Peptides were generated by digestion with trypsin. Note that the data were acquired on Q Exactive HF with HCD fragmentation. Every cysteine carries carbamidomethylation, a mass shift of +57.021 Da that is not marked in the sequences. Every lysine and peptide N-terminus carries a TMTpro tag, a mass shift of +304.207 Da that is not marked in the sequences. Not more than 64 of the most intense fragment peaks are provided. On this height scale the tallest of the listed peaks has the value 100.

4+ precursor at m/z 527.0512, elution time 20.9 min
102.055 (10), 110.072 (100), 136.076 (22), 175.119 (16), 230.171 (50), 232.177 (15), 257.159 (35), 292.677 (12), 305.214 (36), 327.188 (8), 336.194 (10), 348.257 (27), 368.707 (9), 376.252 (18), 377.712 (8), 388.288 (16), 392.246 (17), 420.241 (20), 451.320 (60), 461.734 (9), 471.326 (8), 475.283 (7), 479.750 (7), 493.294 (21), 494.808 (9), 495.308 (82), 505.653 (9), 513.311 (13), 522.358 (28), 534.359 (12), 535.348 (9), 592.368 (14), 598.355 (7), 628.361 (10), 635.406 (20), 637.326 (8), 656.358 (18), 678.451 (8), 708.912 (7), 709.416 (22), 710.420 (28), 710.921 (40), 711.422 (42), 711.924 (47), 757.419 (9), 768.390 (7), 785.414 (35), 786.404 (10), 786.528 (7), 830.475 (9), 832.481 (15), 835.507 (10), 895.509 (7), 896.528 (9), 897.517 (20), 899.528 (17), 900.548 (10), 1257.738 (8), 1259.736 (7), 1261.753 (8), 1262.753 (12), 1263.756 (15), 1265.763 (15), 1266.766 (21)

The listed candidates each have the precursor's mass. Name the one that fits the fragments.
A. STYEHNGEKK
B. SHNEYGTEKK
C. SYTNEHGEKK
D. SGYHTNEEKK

Option A: STYEHNGEKK. Matching b and y ions: 7 for A, 2 for B, 4 for C and 2 for D.

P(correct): 99%
Annotated peaks: 110.072 is imm(H); 451.320 is y1; 305.214 is cleaved tag; 136.076 is imm(Y); 493.294 is b2; 656.358 is b3; 392.246 is b1; 592.368 is y5^2; 102.055 is imm(E); 628.361 is a3; 535.348 is y4^2; 461.734 is b5^2; 475.283 is b2-18